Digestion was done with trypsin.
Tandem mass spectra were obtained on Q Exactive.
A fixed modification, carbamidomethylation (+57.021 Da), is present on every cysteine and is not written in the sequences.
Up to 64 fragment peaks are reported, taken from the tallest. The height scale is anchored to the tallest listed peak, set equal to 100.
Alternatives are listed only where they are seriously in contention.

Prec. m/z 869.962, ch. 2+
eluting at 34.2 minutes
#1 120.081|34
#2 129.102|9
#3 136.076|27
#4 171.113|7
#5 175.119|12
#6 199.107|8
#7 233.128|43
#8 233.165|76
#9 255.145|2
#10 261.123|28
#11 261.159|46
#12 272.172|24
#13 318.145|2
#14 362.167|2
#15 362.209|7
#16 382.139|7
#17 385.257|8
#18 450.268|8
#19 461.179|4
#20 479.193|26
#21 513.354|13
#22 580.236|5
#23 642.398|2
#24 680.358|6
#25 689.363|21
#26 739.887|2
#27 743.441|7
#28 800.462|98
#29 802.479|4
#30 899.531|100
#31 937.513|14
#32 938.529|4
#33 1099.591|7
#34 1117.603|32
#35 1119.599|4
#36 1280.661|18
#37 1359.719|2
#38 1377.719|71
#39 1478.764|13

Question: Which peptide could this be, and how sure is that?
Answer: FITPYW(+31.99)VGTEKLPR, probability 0.90

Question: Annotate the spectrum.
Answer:
| m/z | ion |
|---|---|
| 120.081 | immonium F |
| 136.076 | immonium Y |
| 171.113 | internal TP-CO |
| 175.119 | y1 |
| 199.107 | internal TP |
| 233.128 | internal PY-CO |
| 233.165 | a2 |
| 255.145 | y2-NH3 |
| 261.123 | internal PY |
| 261.159 | b2 |
| 272.172 | y2 |
| 318.145 | internal W(+31.99)V |
| 362.209 | b3 |
| 382.139 | internal YW(+31.99) |
| 385.257 | y3 |
| 450.268 | y8++ |
| 479.193 | internal PYW(+31.99) |
| 513.354 | y4 |
| 642.398 | y5 |
| 680.358 | y11-H2O++ |
| 689.363 | y11++ |
| 739.887 | y12++ |
| 743.441 | y6 |
| 800.462 | y7 |
| 899.531 | y8 |
| 1099.591 | y9-H2O |
| 1117.603 | y9 |
| 1280.661 | y10 |
| 1377.719 | y11 |
| 1478.764 | y12 |

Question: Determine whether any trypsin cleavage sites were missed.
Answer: The missed-cleavage count is 1, with no cut after K11.

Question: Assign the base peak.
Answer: The identity of the m/z 899.531 peak is y8: the last 8 residues (VGTEKLPR), charge 1+.